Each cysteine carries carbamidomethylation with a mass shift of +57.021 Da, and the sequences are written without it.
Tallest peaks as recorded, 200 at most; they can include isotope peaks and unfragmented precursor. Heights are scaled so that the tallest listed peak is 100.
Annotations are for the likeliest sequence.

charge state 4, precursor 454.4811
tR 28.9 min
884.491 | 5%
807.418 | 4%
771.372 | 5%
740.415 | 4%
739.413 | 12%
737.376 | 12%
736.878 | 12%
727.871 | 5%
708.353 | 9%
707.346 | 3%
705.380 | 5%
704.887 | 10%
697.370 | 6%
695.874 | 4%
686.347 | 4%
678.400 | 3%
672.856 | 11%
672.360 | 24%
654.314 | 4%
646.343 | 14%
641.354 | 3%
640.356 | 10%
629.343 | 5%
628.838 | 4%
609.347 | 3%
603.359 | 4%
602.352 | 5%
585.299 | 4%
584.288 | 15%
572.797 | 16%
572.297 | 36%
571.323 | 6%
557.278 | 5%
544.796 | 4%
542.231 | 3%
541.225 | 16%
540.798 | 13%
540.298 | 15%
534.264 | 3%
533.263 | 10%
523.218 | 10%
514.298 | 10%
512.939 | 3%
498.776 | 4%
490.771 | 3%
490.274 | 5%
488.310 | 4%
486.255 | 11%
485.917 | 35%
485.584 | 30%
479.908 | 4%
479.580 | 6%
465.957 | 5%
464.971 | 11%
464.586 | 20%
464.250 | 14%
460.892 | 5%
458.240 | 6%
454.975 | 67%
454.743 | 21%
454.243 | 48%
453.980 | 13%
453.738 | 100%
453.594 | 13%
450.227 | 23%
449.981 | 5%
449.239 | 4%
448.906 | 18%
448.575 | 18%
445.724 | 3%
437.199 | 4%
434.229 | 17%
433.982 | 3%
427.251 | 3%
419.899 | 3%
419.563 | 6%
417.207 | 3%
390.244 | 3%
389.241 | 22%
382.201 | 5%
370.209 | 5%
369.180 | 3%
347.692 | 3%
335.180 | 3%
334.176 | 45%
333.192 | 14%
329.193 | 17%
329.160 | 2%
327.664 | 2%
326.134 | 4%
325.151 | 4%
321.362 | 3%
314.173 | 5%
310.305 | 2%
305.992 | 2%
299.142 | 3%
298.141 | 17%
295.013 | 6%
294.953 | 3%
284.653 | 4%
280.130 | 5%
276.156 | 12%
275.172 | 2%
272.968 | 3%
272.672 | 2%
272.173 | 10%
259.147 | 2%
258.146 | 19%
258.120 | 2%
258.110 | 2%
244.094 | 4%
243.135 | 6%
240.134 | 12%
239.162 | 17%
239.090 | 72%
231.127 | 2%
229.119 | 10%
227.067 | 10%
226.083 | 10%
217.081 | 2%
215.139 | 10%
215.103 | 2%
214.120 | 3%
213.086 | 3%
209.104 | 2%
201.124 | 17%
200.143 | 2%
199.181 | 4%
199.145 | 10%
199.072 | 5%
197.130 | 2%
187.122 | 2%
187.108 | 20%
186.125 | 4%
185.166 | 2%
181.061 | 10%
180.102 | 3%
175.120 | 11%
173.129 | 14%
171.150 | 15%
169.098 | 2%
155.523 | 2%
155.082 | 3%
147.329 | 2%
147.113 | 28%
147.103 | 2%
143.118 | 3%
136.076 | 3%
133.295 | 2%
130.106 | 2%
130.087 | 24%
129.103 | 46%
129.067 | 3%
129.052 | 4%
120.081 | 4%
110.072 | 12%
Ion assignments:
y(1) +K: 147.11
y(2) +E: 276.16
y(3) +L: 389.24
y(4) +V: 488.31
y(5) +N: 602.35
y(6) +H: 739.41
y(6)^2: 370.21
y(8)^2 +EK: 498.78
y(9)^2 +M(ox): 572.30
y(10)^2 +L: 628.84
y(10)^3: 419.56
y(11)^2 +S: 672.36
y(11)^3: 448.58
y(12)^2 +E: 736.88
b(2) +QD: 244.09
y(1)-18: 129.10
y(1)-17: 130.09
y(2)-18: 258.15
y(9)-64^2: 540.30
y(11)-64^2: 640.36
y(12)-18^2: 727.87
b(2)-18: 226.08
b(2)-17: 227.07
b(3)-18: 325.15
b(3)-17: 326.13
b(5)-18: 541.23
b(6)-18: 654.31
precursor-18^4: 449.98
precursor-17^4: 450.23
imm. H: 110.07
y(1)-18 iso1: 130.11
y(2)-18 iso1: 259.15
y(3) iso1: 390.24
y(10)^3 iso1: 419.90
y(11)^3 iso1: 448.91
y(11)^3 iso2: 449.24
y(9)-64^2 iso1: 540.80
b(5)-18 iso1: 542.23
y(9)^2 iso1: 572.80
y(5) iso1: 603.36
y(10)^2 iso1: 629.34
y(11)^2 iso1: 672.86
y(12)^2 iso1: 737.38
y(6) iso1: 740.42
Candidate sequences:
  QDVESLM(ox)EKHNVLEK [secure]
Modifications: oxidation on M7
Formula: C76H127N21O28S
Monoisotopic mass: 1813.8880 Da
Explained intensity: 32%
Backbone bonds with an ion: 12 of 14

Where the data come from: The biological material was derived from Homo sapiens. Enzymatic digestion was performed using trypsin. Fragmentation mode: HCD.